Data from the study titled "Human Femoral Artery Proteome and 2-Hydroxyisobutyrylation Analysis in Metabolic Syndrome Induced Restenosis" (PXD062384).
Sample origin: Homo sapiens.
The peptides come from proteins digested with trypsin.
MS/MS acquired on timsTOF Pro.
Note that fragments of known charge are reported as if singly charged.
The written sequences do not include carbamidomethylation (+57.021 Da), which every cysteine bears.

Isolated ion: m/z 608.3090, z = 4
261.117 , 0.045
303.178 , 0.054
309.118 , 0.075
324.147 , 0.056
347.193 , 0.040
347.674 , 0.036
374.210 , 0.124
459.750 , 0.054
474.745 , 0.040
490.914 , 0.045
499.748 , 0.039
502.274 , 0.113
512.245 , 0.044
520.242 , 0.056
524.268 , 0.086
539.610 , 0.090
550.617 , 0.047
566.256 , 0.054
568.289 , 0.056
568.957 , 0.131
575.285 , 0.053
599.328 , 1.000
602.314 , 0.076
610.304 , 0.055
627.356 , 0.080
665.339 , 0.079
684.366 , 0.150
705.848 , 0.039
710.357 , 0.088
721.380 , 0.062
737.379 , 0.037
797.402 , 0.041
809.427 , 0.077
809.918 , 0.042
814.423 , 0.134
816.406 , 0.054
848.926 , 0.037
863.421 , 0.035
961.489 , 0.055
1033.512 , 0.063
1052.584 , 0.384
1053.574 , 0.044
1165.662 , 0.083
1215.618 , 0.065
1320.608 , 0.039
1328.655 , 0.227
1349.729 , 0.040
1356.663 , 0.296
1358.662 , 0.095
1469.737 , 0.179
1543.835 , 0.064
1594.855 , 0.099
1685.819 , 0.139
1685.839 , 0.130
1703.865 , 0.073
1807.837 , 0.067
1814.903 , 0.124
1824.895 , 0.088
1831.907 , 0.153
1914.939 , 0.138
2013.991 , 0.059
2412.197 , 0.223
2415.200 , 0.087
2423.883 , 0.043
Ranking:
1. AQRPADGLHSWHIFSQPQAGAR [0.99]
PTMs: none | Theoretical neutral mass: 2429.2101 Da | Matched intensity: 42% | Cleavages seen: 10 of 21 | Source protein: Rho guanine nucleotide exchange factor 17 (ARHGEF17, Q96PE2) | Order not shown by the fragments: A1-L8, H9-S10, Q18-A19, G20-R22
Peak annotations: 303.178 y3, 502.274 y5, 599.328 y6, 814.423 y8, 961.489 y9, 809.427 b8, 1033.512 b10, 610.304 b11++, 1356.663 b12, 1469.737 b13, 539.610 b14+++, 1703.865 b15, 1831.907 b16, 710.357 y7-NH3, 797.402 y8-NH3, 1685.839 b15-H2O, 1215.618 precursor++, 324.147 internal WH